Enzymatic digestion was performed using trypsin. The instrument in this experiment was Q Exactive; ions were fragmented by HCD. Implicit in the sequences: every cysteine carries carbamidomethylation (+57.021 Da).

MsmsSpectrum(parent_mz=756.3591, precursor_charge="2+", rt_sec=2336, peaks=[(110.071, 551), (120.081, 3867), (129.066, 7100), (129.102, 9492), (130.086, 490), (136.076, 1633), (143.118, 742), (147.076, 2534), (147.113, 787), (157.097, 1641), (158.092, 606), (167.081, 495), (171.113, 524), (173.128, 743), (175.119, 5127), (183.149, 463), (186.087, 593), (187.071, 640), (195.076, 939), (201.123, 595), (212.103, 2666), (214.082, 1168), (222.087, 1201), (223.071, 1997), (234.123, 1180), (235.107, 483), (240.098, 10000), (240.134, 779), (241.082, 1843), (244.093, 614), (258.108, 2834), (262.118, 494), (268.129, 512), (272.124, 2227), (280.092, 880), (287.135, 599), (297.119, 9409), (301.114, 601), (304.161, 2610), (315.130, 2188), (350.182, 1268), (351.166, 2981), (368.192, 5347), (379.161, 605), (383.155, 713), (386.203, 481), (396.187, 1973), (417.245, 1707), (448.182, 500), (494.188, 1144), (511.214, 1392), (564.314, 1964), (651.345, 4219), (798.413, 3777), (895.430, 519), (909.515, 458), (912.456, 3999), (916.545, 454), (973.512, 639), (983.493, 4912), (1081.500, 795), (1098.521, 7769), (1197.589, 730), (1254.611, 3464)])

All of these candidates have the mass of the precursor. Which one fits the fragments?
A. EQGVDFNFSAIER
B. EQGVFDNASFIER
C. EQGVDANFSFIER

C fits best.

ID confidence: near certain
Interpreted peaks: 120.081 Imm-F; 129.102 internal GV-CO; 157.097 internal GV; 158.092 y1-NH3; 175.119 y1; 186.087 internal QG; 187.071 internal DA; 234.123 internal NF-CO; 235.107 internal FS; 240.098 b2-H2O; 241.082 b2-NH3; 258.108 b2; 262.118 internal NF; 272.124 internal GVD; 287.135 a3; 297.119 b3-H2O; 301.114 internal DAN; 304.161 y2; 315.130 b3; 396.187 b4-H2O; 417.245 y3; 448.182 internal DANF; 511.214 b5-H2O; 564.314 y4; 651.345 y5; 798.413 y6; 895.430 y7-NH3; 912.456 y7; 983.493 y8; 1081.500 y9-NH3; 1098.521 y9; 1197.589 y10; 1254.611 y11